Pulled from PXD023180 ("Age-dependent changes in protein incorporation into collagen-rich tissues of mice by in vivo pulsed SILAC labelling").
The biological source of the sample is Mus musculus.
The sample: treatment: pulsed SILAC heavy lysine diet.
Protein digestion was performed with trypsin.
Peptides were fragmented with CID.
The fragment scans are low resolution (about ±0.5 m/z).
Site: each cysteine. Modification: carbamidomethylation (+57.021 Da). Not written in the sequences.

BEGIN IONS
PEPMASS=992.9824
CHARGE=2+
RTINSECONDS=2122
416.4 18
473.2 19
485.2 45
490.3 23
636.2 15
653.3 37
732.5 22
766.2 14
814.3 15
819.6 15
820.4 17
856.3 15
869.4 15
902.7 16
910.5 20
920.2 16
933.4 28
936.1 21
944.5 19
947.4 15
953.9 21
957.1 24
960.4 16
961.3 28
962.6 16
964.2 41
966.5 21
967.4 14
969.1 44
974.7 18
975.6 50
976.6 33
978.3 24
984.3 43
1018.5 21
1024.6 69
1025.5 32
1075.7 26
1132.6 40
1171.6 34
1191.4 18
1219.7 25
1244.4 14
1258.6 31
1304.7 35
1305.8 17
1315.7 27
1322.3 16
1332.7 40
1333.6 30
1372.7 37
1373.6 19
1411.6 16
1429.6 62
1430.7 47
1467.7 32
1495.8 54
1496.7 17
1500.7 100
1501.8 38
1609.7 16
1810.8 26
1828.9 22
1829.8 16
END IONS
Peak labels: [(1500.7, "y18"), (1024.6, "y12"), (1429.6, "y17"), (1495.8, "b17"), (1430.7, "y17 M+1"), (485.2, "b5"), (984.3, "precursor-H2O++"), (1332.7, "b16"), (1132.6, "b14"), (1501.8, "y18 M+1"), (653.3, "y7"), (1372.7, "y16"), (1171.6, "y13"), (1025.5, "y12 M+1"), (1258.6, "y14"), (1333.6, "b16 M+1"), (961.3, "b11"), (1315.7, "y15 or b16-NH3"), (1075.7, "b13"), (1810.8, "b22"), (1219.7, "b15"), (490.3, "y6"), (1018.5, "b12"), (910.5, "y10"), (473.2, "y6-NH3"), (1373.6, "y16 M+1"), (944.5, "b11-NH3"), (1496.7, "b17 M+1"), (1411.6, "y17-H2O"), (1609.7, "b19"), (636.2, "y7-NH3"), (814.3, "b10"), (766.2, "y8")]
Interpretation: GASLRAGGGSFGGGSLYGGGGSR
P(correct): 0.99
Could also be: none in contention
Elemental formula: C82H129N29O29
Theoretical neutral mass: 1983.9511 Da
Explained intensity: 61%
Backbone bonds with an ion: 14 of 22
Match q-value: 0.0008
Protein: Keratin, type I cytoskeletal 15 (Krt15, Q61414)
Location: 19-41
Taxon: Mus musculus
Residues the ladder does not order: G1-R5, G20-S22